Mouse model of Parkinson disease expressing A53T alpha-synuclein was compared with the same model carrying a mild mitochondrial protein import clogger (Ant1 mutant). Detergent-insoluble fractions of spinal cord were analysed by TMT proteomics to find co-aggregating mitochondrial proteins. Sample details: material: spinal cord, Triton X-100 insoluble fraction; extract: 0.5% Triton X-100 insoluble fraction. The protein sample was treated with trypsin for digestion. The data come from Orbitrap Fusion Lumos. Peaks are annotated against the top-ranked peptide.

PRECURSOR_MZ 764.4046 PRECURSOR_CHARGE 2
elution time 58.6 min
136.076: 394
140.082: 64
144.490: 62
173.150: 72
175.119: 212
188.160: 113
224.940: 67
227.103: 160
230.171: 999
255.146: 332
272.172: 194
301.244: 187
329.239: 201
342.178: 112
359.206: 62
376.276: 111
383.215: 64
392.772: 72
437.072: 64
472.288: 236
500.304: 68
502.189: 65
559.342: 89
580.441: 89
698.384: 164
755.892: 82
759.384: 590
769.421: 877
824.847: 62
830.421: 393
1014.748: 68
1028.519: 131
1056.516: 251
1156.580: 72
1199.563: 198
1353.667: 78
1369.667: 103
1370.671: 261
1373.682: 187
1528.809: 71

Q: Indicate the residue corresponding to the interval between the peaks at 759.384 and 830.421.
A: Spacing 71.037 -> alanine (A), residue mass 71.037.

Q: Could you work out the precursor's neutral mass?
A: Neutral mass = 2 × (m/z − 1.00728) = 1526.795 Da.

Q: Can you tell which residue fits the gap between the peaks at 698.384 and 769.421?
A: It works out to 71.037, which fits alanine (A) (residue mass 71.037).

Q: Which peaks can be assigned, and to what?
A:
y(1)	175.119
internal PE	227.103
intact tag	230.171
y(2)-NH3	255.146
y(2)	272.172
a(1)	301.244
b(1)	329.239
y(3)-NH3	342.178
y(3)	359.206
y(4)	472.288
b(3)	500.304
y(6)	698.384
parent-NH3++	755.892
b(6)	759.384
y(7)	769.421
b(7)	830.421
a(9)	1028.519
b(9)	1056.516
y(12)	1199.563

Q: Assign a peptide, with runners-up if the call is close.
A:
  [TMT6plex]-VGNSGDAPELSPR, probability 99%

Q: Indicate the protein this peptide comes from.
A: Leucine zipper protein 1 (Luzp1, Q8R4U7), residues 972 to 984.

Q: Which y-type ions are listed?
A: y1, y2, y3, y4, y6, y7 and y12.

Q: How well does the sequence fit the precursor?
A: The computed m/z is 764.4019; the error is therefore +3.6 ppm.

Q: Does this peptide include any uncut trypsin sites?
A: None present.